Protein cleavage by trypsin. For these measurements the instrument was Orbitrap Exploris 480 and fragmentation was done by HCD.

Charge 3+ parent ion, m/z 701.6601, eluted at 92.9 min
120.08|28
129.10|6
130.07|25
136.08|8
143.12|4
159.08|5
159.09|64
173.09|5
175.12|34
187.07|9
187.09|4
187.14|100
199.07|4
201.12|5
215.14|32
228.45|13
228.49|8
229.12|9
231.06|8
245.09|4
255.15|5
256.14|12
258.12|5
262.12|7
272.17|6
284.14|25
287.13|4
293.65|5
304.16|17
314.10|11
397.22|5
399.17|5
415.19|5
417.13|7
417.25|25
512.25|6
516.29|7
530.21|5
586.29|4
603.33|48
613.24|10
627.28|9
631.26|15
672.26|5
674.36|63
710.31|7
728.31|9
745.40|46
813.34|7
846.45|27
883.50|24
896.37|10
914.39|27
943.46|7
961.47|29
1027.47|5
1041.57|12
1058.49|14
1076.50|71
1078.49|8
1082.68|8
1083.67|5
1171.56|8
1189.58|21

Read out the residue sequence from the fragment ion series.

Given a precursor m/z of 701.6601 and a charge of 3+, the neutral mass equals 2101.958 Da.

y-ion series, C-terminus onward, starting at 19.018 (water plus a proton):
y1 175.12: +156.10 = R
y2 304.16: +129.04 = E
y3 417.25: +113.09 = L/I
y4 603.33: +186.08 = W
y5 674.36: +71.03 = A
y6 745.40: +71.04 = A
y7 846.45: +101.05 = T
y8 961.47: +115.02 = D
y9 1076.50: +115.03 = D
y10 1189.58: +113.08 = L/I
From the last y ion up to MH+: 913.39 = a gap, left open

Start at 1.007 (a proton) and follow the b series from the N-terminus:
b2 215.14: +214.13 = a gap that could be L/I + T
b? 631.26: +416.12 = a gap, left open
b? 728.31: +97.05 = P
b? 914.39: +186.08 = W
b? 1027.47: +113.08 = L/I

These steps get as far as <gap 214.13><gap 416.12>PWLDDTAAWLER, leaving the gaps open. Any L could be I.

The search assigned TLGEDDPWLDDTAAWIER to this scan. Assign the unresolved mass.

- TL: calculated 214.132, observed 214.13
- GEDD: calculated 416.118, observed 416.12
Peptide mass: 2101.959 Da (calculated).

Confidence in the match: secure
Ions assigned: 159.08 = int GE-CO | 159.09 = immonium W | 173.09 = int TA | 175.12 = y1 | 187.07 = int GE | 187.14 = a2 | 201.12 = int LD-CO | 215.14 = b2 | 229.12 = int LD | 231.06 = int DD | 256.14 = int PW-CO | 258.12 = int AW | 284.14 = int PW | 287.13 = y2-NH3 | 293.65 = y4-NH3++ | 304.16 = y2 | 397.22 = int PWL | 399.17 = int DPW | 417.25 = y3 | 512.25 = int DPWL | 603.33 = y4 | 627.28 = int PWLDD | 631.26 = b6 | 674.36 = y5 | 710.31 = b7-H2O | 728.31 = b7 | 745.40 = y6 | 846.45 = y7 | 896.37 = b8-H2O | 914.39 = b8 | 943.46 = y8-H2O | 961.47 = y8 | 1027.47 = b9 | 1058.49 = y9-H2O | 1076.50 = y9 | 1189.58 = y10